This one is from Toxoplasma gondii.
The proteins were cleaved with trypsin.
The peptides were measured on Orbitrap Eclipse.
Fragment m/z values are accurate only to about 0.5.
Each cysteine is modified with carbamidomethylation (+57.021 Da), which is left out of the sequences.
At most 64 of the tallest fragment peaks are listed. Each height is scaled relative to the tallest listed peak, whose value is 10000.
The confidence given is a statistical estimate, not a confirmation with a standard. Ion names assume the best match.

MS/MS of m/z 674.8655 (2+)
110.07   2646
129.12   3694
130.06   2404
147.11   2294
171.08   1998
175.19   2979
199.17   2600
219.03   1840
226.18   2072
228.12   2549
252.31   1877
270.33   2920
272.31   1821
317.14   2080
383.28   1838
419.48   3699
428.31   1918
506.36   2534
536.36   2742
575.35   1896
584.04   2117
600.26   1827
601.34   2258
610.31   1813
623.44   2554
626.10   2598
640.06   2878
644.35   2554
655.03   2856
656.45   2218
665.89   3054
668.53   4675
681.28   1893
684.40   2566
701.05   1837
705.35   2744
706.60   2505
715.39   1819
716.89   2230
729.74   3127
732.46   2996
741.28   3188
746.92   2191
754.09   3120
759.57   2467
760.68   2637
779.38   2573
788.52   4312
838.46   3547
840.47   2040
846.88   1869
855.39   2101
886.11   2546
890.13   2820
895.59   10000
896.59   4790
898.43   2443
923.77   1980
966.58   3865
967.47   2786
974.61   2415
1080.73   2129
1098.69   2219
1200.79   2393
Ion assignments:
y1 +R: 175.19
y2 +P: 272.31
y6: 644.35
y7 +P: 741.28
y8 +P: 838.46
y9 +G: 895.59
y10 +A: 966.58
b3 +APT: 270.33
b4 +L: 383.28
b8: 705.35
b3-H2O: 252.31
precursor-H2O++: 665.89
y9 isotope: 896.59
y10 isotope: 967.47
Suggested sequence: APTLAGPPVSDAPR
Assignment confidence: very high
PTMs: none
Chemical formula: C59H97N17O19
Theoretical neutral mass: 1347.7147 Da
Precursor error: +1.3 ppm
Bonds covered: 8 of 13
Source protein: Uncharacterized protein (TGME49_226660, S8F0Z2)
Taxon: Toxoplasma gondii
Precursor neutral mass: 1347.716 Da